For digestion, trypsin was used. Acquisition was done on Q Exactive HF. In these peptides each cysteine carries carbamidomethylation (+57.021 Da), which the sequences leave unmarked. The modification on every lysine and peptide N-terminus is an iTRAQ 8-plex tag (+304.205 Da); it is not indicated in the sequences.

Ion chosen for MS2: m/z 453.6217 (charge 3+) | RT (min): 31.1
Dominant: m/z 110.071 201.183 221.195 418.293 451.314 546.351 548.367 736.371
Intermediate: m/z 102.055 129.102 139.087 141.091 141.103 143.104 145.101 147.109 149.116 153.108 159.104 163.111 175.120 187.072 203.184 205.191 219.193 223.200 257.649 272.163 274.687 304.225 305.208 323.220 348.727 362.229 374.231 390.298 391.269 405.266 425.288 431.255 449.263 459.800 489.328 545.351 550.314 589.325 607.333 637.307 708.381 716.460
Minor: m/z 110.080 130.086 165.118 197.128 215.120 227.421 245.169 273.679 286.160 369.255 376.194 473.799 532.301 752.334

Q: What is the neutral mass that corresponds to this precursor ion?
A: Applying (m/z − 1.00728) × 3 yields 1357.843 Da.

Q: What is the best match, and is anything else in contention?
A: LAGPPAPK
P(correct): 99%

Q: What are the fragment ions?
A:
| m/z | ion |
|---|---|
| 274.687 | y_2++ |
| 305.208 | tag ion |
| 390.298 | a_1 |
| 418.293 | b_1 |
| 451.314 | y_1 |
| 489.328 | b_2 |
| 546.351 | b_3 |
| 548.367 | y_2 |
| 716.460 | y_4 |

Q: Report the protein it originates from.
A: Glycerol-3-phosphate phosphatase (PGP, A0A452EJU5), residues 115 to 122.

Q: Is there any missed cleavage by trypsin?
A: None.